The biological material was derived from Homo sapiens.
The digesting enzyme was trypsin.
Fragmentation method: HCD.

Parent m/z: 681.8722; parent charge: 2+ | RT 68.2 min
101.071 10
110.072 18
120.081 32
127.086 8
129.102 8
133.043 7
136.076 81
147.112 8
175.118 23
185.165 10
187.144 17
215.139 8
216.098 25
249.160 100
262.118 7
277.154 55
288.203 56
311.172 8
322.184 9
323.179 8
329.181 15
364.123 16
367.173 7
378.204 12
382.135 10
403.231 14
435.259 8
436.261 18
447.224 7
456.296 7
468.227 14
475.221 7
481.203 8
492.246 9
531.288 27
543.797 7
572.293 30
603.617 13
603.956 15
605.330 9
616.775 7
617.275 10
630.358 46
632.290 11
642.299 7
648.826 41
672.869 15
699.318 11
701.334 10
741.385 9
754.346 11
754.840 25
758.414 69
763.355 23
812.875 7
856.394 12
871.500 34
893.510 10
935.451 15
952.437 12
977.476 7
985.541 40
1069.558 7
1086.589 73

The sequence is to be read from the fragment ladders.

Precursor (2+) at m/z 681.8722: neutral mass 1361.730 Da.

In the y series, reading runs from the C-terminus and begins at water plus a proton (19.018):
y1 175.118: +156.100 = R
y2 288.203: +113.085 = L/I
y3 403.231: +115.028 = D
y4 531.288: +128.057 = Q
y5 630.358: +99.070 = V
y6 758.414: +128.056 = Q
y7 871.500: +113.086 = L/I
y8 985.541: +114.041 = N
y9 1086.589: +101.048 = T
Final y -> MH+: 276.15 = a gap, perhaps L/I + Y

b ladder from the N-terminus, baseline proton = 1.007:
b2 277.154: +276.147 = a gap, perhaps L/I + Y
b3 378.204: +101.050 = T
b4 492.246: +114.042 = N
b5 605.330: +113.084 = L/I

Result: [276.147]TNLQVQDLR, incomplete where a mass is shown. I and L are not distinguished.

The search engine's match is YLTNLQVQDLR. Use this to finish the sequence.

The gap of 276.147 is YL, calculated 276.147.
Calculated mass 1361.730 Da; observed 1361.730 Da.

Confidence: secure
Assignments:
a2	249.160
Y immonium	136.076
y9	1086.589
y6	758.414
y2	288.203
b2	277.154
y5	630.358
y8	985.541
y7	871.500
y4	531.288
int TN	216.098
y1	175.118
int LT-28	187.144
int LTN	329.181
p-18(2+)	672.869
y3	403.231
b3	378.204
Q immonium	101.071
y6-17	741.385
b4	492.246
b5	605.330
int LT	215.139
int LTN-18	311.172
y9-17	1069.558
b4-17	475.221
y9(2+)	543.797